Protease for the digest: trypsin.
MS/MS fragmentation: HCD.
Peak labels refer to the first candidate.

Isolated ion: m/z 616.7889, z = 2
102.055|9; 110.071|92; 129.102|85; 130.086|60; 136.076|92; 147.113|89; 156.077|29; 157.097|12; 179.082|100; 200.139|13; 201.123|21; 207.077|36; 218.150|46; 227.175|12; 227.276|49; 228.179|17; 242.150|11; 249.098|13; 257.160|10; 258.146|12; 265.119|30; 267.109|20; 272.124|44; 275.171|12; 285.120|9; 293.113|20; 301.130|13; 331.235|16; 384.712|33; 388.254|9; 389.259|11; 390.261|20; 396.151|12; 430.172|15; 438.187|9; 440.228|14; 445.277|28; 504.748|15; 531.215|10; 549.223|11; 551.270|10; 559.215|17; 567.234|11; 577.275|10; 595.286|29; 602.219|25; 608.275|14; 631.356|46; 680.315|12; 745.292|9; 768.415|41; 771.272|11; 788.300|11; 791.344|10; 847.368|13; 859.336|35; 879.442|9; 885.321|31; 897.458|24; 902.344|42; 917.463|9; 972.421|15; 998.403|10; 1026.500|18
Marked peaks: 147.113 = y1, 218.150 = y2, 331.235 = y3, 445.277 = y4, 631.356 = y5, 768.415 = y6, 384.712 = y6^2, 897.458 = y7, 1026.500 = y8, 207.077 = b1, 602.219 = b4, 788.300 = b5, 902.344 = b6, 129.102 = y1-H2O, 130.086 = y1-NH3, 200.139 = y2-H2O, 201.123 = y2-NH3, 879.442 = y7-H2O, 440.228 = y7-H2O^2, 504.748 = y8-H2O^2, 885.321 = b6-NH3, 998.403 = b7-NH3, 179.082 = a1, 608.275 = prec-NH3^2, 249.098 = int. EH-H2O, 267.109 = int. EH, 301.130 = int. WN, 396.151 = int. EEH, 438.187 = int. HWN, 551.270 = int. HWNL, 567.234 = int. EHWN, 102.055 = imm(E), 110.071 = imm(H), 136.076 = imm(Y)
Potential peptides:
  (carb)-YEEHWNLAK: 0.90
Mods: carbamylation on the N-terminus
Molecular formula: C56H77N15O17
Precursor mass error: +0.9 ppm
Matched intensity: 68%
Observed mass: 1231.563 Da